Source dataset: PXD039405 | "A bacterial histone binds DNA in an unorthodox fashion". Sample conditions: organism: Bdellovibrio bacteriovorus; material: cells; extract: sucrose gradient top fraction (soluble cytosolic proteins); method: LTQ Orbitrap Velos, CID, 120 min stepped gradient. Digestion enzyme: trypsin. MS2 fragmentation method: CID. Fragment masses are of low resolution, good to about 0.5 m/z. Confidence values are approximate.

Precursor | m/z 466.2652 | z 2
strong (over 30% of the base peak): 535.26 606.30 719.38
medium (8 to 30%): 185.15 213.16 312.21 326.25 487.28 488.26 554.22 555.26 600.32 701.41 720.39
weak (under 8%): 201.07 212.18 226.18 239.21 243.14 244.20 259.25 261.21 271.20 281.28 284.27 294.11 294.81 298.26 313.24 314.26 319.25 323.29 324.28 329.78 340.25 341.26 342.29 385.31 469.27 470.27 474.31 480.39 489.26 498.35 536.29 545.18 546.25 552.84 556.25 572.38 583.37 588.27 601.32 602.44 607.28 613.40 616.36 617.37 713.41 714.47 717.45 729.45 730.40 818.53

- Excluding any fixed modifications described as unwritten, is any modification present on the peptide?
  No modification to report.

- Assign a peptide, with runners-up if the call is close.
  #1 LVIATDSGR (0.99)

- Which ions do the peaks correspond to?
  [(185.15, "a2+"), (213.16, "b2+"), (298.26, "a3+"), (319.25, "y3+"), (326.25, "b3+"), (498.35, "b5+"), (535.26, "y5+"), (536.29, "y5+ isotope"), (588.27, "y6-H2O+"), (606.30, "y6+"), (607.28, "y6+ isotope"), (613.40, "b6+"), (701.41, "y7-H2O+"), (719.38, "y7+"), (720.39, "y7+ isotope"), (729.45, "a8+")]

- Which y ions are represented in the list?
  y3, y5, y6 and y7.

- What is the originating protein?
  Uncharacterized protein (B9G79_15840, A0A1Z3NBS9, Bdellovibrio bacteriovorus), residues 84 to 92.

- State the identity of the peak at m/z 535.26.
  What appears at m/z 535.26 is y5+, namely the last 5 residues (TDSGR), charge 1+.